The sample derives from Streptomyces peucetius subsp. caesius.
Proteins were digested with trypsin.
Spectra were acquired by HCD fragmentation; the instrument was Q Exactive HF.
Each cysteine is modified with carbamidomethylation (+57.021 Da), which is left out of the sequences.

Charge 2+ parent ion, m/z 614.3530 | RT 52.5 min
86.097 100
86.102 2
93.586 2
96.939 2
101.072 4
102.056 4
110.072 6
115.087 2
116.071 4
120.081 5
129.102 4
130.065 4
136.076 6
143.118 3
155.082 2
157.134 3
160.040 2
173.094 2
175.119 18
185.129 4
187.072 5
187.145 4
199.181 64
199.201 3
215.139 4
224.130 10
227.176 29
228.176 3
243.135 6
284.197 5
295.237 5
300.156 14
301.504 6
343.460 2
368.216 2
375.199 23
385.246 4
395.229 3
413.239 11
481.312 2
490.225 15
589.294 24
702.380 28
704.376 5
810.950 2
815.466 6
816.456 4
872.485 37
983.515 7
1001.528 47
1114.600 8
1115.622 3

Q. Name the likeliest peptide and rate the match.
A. ILEGLLVDAER
Confidence: 99%

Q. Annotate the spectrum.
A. 175.119 is y1 | 375.199 is y3 | 490.225 is y4 | 589.294 is y5 | 702.380 is y6 | 815.466 is y7 | 872.485 is y8 | 1001.528 is y9 | 227.176 is b2 | 413.239 is b4 | 983.515 is y9-H2O | 395.229 is b4-H2O | 199.181 is a2 | 385.246 is a4 | 187.072 is EG internal | 215.139 is LE-CO internal | 243.135 is LE internal | 284.197 is GLL internal | 300.156 is LEG internal | 86.097 is immonium L/I | 102.056 is immonium E

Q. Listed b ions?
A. b2 and b4.

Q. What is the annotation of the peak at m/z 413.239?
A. m/z 413.239 is identified as b4, representing the first 4 residues (ILEG), charge 1+.